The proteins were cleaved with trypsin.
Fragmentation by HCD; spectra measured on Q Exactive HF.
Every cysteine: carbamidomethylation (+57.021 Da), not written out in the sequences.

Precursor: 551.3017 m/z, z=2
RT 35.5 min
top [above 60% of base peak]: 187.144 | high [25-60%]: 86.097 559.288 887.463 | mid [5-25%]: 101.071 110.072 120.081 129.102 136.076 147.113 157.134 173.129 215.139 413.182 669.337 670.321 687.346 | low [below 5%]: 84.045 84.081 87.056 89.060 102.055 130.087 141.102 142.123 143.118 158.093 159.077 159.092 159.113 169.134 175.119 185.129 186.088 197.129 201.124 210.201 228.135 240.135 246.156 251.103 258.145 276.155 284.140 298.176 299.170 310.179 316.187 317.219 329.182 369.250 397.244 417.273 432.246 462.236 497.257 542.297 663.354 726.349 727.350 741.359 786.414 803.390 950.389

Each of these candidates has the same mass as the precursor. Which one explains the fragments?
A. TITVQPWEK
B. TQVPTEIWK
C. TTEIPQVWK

A
Ion matches (b and y): 9 for A, 2 for B and 1 for C.

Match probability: 0.99
Annotated peaks: 84.045 Imm-E-H2O; 84.081 Imm-K-NH3; 86.097 Imm-L/I; 101.071 Imm-Q; 102.055 Imm-E; 129.102 y1-H2O; 130.087 y1-NH3; 147.113 y1; 159.092 Imm-W; 173.129 internal TV-CO; 187.144 a2; 197.129 b2-H2O; 201.124 internal TV; 215.139 b2; 228.135 internal VQ; 258.145 y2-H2O; 276.155 y2; 284.140 internal PW; 298.176 b3-H2O; 316.187 b3; 329.182 internal TVQ; 397.244 b4-H2O; 413.182 internal PWE; 462.236 y3; 542.297 prec-H2O++; 559.288 y4; 669.337 y5-H2O; 670.321 y5-NH3; 687.346 y5; 786.414 y6; 887.463 y7